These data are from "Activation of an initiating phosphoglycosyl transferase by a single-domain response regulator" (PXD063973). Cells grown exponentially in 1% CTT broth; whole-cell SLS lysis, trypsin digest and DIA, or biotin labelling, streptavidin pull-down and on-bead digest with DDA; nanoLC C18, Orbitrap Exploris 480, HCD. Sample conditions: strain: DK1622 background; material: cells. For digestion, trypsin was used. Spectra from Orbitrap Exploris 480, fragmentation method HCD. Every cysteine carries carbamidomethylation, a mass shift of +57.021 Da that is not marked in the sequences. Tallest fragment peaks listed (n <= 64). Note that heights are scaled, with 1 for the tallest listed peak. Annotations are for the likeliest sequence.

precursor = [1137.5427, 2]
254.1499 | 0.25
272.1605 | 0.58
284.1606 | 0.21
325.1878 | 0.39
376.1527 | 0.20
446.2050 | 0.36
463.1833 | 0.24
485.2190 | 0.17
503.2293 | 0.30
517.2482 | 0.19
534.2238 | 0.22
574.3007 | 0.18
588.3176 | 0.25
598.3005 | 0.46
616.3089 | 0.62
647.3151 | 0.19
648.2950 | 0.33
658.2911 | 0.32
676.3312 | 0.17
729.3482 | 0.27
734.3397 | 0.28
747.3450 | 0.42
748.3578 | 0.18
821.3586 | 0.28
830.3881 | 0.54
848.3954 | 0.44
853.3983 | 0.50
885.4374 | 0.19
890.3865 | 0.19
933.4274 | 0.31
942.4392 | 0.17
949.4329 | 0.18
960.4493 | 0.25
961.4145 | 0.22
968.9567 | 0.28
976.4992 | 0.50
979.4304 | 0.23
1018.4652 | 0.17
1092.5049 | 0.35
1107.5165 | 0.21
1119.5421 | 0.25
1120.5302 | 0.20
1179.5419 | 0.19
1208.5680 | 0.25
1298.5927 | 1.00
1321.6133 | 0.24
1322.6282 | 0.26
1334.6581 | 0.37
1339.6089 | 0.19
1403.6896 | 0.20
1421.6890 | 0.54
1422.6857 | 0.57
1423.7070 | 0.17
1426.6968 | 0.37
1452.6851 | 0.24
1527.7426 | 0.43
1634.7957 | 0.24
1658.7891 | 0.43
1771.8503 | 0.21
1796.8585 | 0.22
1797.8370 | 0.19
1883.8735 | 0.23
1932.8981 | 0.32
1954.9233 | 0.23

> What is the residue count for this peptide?
Its length is 22 residues.

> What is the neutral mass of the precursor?
Neutral mass = 2 × (m/z − 1.00728) = 2273.071 Da.

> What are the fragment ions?
  853.3983 y8
  1298.5927 y13
  1426.6968 y14 +K
  1527.7426 y15 +T
  1658.7891 y16 +M
  1771.8503 y17 +L
  272.1605 b3 +VAT
  503.2293 b5 +AC
  616.3089 b6 +L
  747.3450 b7 +M
  848.3954 b8 +T
  976.4992 b9 +K
  1334.6581 b13
  1421.6890 b14 +S
  1796.8585 b17 +PDY
  1883.8735 b18 +S
  942.4392 b18^2
  1954.9233 b19 +A
  254.1499 b3-H2O
  325.1878 b4-H2O
  485.2190 b5-H2O
  598.3005 b6-H2O
  729.3482 b7-H2O
  830.3881 b8-H2O
  1403.6896 b14-H2O
  933.4274 b18-H2O^2
  968.9567 b19-H2O^2
  588.3176 a6
  376.1527 PDY internal
  446.2050 TACL internal
  463.1833 SPDY internal
  534.2238 PDYSA internal
  1422.6857 b14+i

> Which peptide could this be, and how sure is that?
VATACLMTKPGGFSPDYSALST
Posterior probability: 0.99

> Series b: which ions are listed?
b3, b5, b6, b7, b8, b9, b13, b14, b17, b18 and b19.

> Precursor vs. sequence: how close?
m/z calculated: 1137.5427. Resulting error: 0.0 ppm.